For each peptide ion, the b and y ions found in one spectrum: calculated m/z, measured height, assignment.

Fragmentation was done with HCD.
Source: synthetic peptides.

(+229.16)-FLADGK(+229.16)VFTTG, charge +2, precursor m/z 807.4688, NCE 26
- 676.3867/100 b4
- 938.5508/97 y7
- 719.4290/65 b9++
- 668.9051/61 b8++
- 769.9528/54 b10++
- 595.3709/41 b7++
- 1124.6149/29 y9
- 377.2386/27 b1
- 1237.6990/25 y10
- 490.3227/24 b2
- 1053.5778/18 y8
- 545.8367/16 b6++
- 561.3598/15 b3
- 1090.6661/3 b6
- 1189.7345/3 b7
- 425.2031/2 y4
- 733.4082/2 b5
- 881.5294/2 y6
- 1336.8030/2 b8
- 177.0870/1 y2

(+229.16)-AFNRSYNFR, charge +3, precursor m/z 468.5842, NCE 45
- 301.2073/100 b1
- 175.1190/91 y1
- 448.2757/49 b2
- 686.3256/38 y5
- 436.2303/28 y3
- 599.2936/26 y4
- 562.3187/23 b3
- 322.1874/22 y2
- 359.7135/22 b4++
- 403.2296/8 b5++
- 541.7827/7 b7++
- 484.7612/6 b6++
- 552.2727/4 y8++
- 478.7385/3 y7++
- 421.7170/2 y6++

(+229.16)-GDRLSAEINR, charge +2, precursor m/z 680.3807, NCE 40
- 175.1190/100 y1
- 479.7614/65 b7++
- 1185.6425/45 b9
- 602.3256/39 y5
- 958.5155/38 b7
- 402.2459/33 y3
- 402.2186/31 b2
- 802.4418/29 y7
- 593.3249/23 b9++
- 689.3577/18 y6
- 558.3197/14 b3
- 289.1619/10 y2
- 536.3034/8 b8++
- 1071.5996/7 b8
- 287.1917/6 b1
- 829.4730/6 b6
- 379.7216/4 b5++
- 415.2401/4 b6++
- 531.2885/4 y4
- 537.2885/4 y9++
- 758.4358/3 b5

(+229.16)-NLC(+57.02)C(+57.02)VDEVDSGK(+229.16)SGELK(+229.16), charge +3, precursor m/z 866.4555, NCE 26
- 632.3873/100 y8++
- 803.9562/42 y11++
- 991.4539/37 b6
- 1334.5918/37 b9
- 376.2757/32 y1
- 861.4697/32 y12++
- 344.2131/21 b1
- 457.2972/16 b2
- 489.3598/16 y2
- 762.4559/16 y5
- 991.0192/16 y14++
- 1055.0033/16 b15++
- 1120.4965/16 b7
- 1127.5767/16 y16++
- 588.8713/11 y7++
- 617.3278/11 b3
- 675.4238/11 y4
- 689.9008/11 y9++
- 739.4349/11 y10++
- 777.3585/11 b4
- 876.4269/11 b5
- 918.4553/11 b12++
- 1071.0345/11 y15++
- 1111.5453/11 b16++
- 1378.7942/11 y9
- 911.0039/5 y13++
- 1263.7672/5 y8

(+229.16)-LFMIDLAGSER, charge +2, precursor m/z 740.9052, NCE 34
- 632.3362/100 y6
- 849.4742/77 b5
- 343.2543/58 b1
- 175.1190/42 y1
- 1138.5562/41 y10
- 490.3227/31 b2
- 621.3632/26 b3
- 991.4877/19 y9
- 734.4473/17 b4
- 747.3632/16 y7
- 860.4472/14 y8
- 962.5582/14 b6
- 1033.5953/13 b7
- 1306.6914/9 b10
- 1090.6168/7 b8
- 448.2150/6 y4
- 519.2521/6 y5
- 1177.6488/4 b9
- 304.1616/3 y2
- 391.1936/1 y3

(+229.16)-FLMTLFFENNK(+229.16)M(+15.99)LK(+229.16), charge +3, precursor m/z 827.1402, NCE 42
- 377.2386/100 b1
- 490.3227/65 b2
- 376.2757/44 y1
- 722.4108/42 b4
- 621.3632/40 b3
- 835.4949/29 b5
- 489.3598/23 y2
- 982.5634/18 b6
- 1129.6317/16 b7
- 1258.6743/5 b8
- 922.5127/3 b11++
- 636.3952/2 y3
- 1372.7173/2 b9
- 1486.7601/2 b10
- 1052.0909/1 y13++

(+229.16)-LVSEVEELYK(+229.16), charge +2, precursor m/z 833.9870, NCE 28
- 442.3227/100 b2
- 343.2543/90 b1
- 1225.6514/87 y8
- 376.2757/79 y1
- 1324.7197/78 y9
- 910.5083/55 y5
- 539.3391/53 y2
- 658.3973/51 b4
- 1128.6350/50 b8
- 757.4657/48 b5
- 652.4232/47 y3
- 1015.5509/46 b7
- 886.5083/42 b6
- 1009.5767/40 y6
- 781.4657/38 y4
- 1291.6982/33 b9
- 529.3547/26 b3
- 1138.6193/12 y7

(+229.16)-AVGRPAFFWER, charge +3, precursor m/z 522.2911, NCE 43
- 175.1190/100 y1
- 301.2073/46 b1
- 400.2757/38 b2
- 952.4676/36 y7
- 307.2028/27 b4++
- 457.2972/24 b3
- 784.3777/22 y5
- 637.3093/21 y4
- 464.7820/20 b7++
- 538.3162/19 b8++
- 490.2408/17 y3
- 855.4148/13 y6
- 304.1616/9 y2
- 391.2477/9 b6++
- 631.3558/9 b9++
- 695.8771/6 b10++
- 476.7374/4 y7++
- 632.8329/4 y10++
- 355.7292/2 b5++
- 583.2987/2 y9++
- 1075.6250/2 b8
- 554.7880/1 y8++
- 613.3983/1 b4
- 928.5566/1 b7